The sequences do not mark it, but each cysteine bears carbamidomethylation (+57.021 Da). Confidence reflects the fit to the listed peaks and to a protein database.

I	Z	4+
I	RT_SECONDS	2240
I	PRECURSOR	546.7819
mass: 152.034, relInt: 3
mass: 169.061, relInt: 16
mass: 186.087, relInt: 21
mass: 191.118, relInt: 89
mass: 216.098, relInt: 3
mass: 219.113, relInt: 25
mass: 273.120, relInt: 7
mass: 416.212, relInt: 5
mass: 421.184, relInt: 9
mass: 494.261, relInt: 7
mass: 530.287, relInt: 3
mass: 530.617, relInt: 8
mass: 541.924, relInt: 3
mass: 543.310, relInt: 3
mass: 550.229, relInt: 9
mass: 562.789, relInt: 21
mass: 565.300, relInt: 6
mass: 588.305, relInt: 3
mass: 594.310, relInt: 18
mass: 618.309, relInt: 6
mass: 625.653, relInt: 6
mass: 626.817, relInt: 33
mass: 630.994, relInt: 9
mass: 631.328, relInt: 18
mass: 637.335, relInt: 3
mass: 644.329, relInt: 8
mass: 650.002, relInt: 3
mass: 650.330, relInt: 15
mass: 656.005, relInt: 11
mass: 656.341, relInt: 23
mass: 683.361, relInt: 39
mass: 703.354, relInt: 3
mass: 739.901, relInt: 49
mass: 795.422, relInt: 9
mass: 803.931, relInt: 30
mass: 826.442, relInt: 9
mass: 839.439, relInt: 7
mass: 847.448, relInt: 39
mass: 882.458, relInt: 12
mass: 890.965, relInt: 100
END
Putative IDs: {"AFGQSSQLIQHQRVHYRE": "confident"}
PTMs: none
Theoretical neutral mass: 2183.0984 Da
Error: +0.0 ppm
Share of listed intensity explained: 80%
Backbone bonds with an ion: 10 of 17
Protein: Zinc finger protein GLI4 (GLI4, P10075)
Protein's organism: Homo sapiens
Measured neutral mass: 2183.098 Da
Order not fixed by the main ion series: A1-F2, G3-Q4, Q12-R13, V14-E18
Peak labels:
- y(14)++, 890.965
- a(2), 191.118
- y(11)++, 739.901
- y(10)++, 683.361
- y(13)++, 847.448
- y(9)++, 626.817
- y(12)++, 803.931
- b(2), 219.113
- y(16)+++ 13C, 656.341
- y(8)++, 562.789
- internal GQ, 186.087
- y(14)+++, 594.310
- y(14)-NH3++, 882.458
- y(16)+++, 656.005
- y(12)-NH3++, 795.422
- y(7)++, 494.261
- internal GQS, 273.120
- y(13)+++, 565.300
- y(9)-NH3++, 618.309
- internal SSQL, 416.212
- internal QS, 216.098
- y(5), 703.354

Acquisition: The origin of the sample is Homo sapiens. Sample details: strain: U2OS; extract: His10-SUMO-2 conjugate purification (denaturing). Fragmentation technique: HCD.